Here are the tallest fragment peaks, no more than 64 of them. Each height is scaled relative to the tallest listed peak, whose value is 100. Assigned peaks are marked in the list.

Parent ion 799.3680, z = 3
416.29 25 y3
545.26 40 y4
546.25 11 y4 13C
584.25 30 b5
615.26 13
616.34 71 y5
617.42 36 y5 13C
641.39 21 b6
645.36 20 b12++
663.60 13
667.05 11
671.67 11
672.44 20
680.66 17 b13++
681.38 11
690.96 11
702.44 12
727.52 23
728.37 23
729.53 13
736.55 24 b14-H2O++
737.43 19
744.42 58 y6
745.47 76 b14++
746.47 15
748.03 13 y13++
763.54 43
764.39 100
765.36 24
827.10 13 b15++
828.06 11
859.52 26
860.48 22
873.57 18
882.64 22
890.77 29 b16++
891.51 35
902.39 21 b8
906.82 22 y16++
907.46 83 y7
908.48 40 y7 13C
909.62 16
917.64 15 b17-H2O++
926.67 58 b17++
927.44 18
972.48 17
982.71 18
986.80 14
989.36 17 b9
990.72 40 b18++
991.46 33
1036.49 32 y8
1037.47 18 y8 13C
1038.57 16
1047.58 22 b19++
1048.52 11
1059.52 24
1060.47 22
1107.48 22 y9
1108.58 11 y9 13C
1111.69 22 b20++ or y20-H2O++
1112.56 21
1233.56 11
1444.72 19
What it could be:
  RDQALGSC[Propionamide]SANDAEYQAELQR (0.90)
Chemical formula: C96H154N32O38S
Theoretical neutral mass: 2395.0822 Da
Error: -0.0 ppm
Intensity explained: 55%
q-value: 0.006
Organism: Arabidopsis thaliana
Order not fixed by the main ion series: R1-L5, S7-C8, A10-D12, Q20-R21

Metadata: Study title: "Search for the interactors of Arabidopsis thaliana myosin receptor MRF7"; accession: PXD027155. The sample originates from Arabidopsis thaliana. Sample conditions: strain: Col-0; material: whole seedlings; genotype: overexpression of GFP-ΔMRF7 (lacking DUF593); treatment: GFP-Trap pull-down; time: 2 weeks; medium: half-strength MS agar; extract: GFP-Trap co-immunoprecipitate, in-gel trypsin digest. Peptides were produced with trypsin as the protease. Fragment spectra were generated by CID and measured on LTQ Orbitrap Velos. Fragment tolerance: 0.5 m/z.